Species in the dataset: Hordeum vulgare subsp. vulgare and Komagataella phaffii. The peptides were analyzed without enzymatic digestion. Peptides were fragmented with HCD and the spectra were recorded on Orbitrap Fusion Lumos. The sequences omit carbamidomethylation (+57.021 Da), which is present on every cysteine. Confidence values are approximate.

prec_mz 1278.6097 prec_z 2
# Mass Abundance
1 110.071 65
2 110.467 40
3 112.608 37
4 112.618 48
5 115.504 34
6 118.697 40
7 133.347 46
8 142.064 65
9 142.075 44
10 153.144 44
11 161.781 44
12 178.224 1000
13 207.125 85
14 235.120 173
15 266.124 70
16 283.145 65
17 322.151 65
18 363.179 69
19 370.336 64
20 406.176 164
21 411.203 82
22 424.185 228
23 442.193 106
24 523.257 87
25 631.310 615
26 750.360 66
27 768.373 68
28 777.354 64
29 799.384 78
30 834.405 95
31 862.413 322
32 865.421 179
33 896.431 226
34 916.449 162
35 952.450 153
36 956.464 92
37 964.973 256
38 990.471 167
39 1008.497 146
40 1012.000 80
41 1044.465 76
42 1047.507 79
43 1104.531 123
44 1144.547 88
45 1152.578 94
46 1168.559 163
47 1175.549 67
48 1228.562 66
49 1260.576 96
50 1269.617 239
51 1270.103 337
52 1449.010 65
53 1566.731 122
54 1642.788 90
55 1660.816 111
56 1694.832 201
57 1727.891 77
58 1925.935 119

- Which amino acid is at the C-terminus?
  Threonine (T).

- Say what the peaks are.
  y6 631.31, y7 768.37, y8 865.42, y9 952.45, y11 1152.58, y15 1566.73, y16 1694.83, y17^2 916.45, y18^2 964.97, y19^2 1008.50, b4 442.19, b8 862.41, b9 990.47, b10 1047.51, b11 1175.55, b18 1925.94, b19^2 1012.00, b21^2 1104.53, b22^2 1168.56, y7-H2O 750.36, y18-NH3^2 956.46, b4-H2O 424.19, b5-H2O 523.26, precursor-H2O^2 1269.62, precursor-NH3^2 1270.10, internal PH-CO 207.13, internal PH 235.12, internal PGQ 283.15, internal SPH 322.15, internal PHQ 363.18, internal PGQQ 411.20, immonium H 110.07

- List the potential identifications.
  [Gln->pyro-Glu]-QQTTVSPHQGQQTTVSPHPGQQTT, very high

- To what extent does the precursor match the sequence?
  By calculation the m/z is 1278.6073, which means an error of +1.9 ppm.

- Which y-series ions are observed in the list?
  y6, y7, y8, y9, y11, y15, y16, y17, y18 and y19.

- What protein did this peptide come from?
  D hordein (A0A8I6WKF6, Hordeum vulgare), residues 585 to 608 (other genes whose proteins hold it: 2).